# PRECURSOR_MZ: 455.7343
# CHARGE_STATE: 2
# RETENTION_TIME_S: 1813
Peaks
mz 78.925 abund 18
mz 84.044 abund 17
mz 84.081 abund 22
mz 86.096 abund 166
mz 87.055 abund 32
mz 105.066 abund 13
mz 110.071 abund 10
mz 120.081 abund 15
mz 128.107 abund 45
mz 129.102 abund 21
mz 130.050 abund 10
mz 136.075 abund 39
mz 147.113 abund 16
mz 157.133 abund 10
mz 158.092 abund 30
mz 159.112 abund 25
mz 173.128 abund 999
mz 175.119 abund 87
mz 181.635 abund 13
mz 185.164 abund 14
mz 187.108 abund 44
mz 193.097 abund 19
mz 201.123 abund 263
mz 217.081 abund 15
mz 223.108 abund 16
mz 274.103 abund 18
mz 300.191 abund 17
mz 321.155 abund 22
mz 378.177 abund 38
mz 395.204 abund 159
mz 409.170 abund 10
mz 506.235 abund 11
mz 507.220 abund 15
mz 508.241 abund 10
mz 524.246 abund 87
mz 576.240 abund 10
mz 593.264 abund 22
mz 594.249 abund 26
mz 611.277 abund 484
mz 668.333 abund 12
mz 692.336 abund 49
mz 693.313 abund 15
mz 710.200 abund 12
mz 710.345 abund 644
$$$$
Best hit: SIVSEGYR
How sure: high, 99%
Mods: none
Theoretical neutral mass: 909.4556 Da
Bonds covered: 5 of 7
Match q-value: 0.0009
Peptide ends: one end was not made by the enzyme
Stretches of unproven order: S1-I2, G6-Y7
Peak annotations: y1 175.119; y3 395.204; y4 524.246; y5 611.277; y6 710.345; b2 201.123; b3 300.191; y1-17 158.092; y2-17 321.155; y3-17 378.177; y4-18 506.235; y4-17 507.220; y5-18 593.264; y5-17 594.249; y6-18 692.336; y6-17 693.313; a2 173.128; VS-28 internal 159.112; VS internal 187.108; SE internal 217.081; SEG internal 274.103; imm E-18 84.044; imm L/I 86.096; imm Y 136.075

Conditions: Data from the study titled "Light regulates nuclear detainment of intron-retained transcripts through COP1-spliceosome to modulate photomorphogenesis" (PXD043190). Source species: Arabidopsis thaliana. The study asks how light and the E3 ligase COP1 control intron retention and nuclear detainment of intron-retained transcripts through the spliceosome during Arabidopsis seedling photomorphogenesis. For this proteomics part, tagged dominant cop1-6 suppressor proteins (DCS1–DCS6) were immunoprecipitated from overexpression lines, and co-purified proteins were identified to define the DCS interactomes and their links to the spliceosome. Sample details: genotype: DCS2 overexpression (YFP tag); treatment: immunoprecipitation bait DCS2 (YFP tag). The protease here was trypsin. Instrument: Orbitrap Fusion, HCD.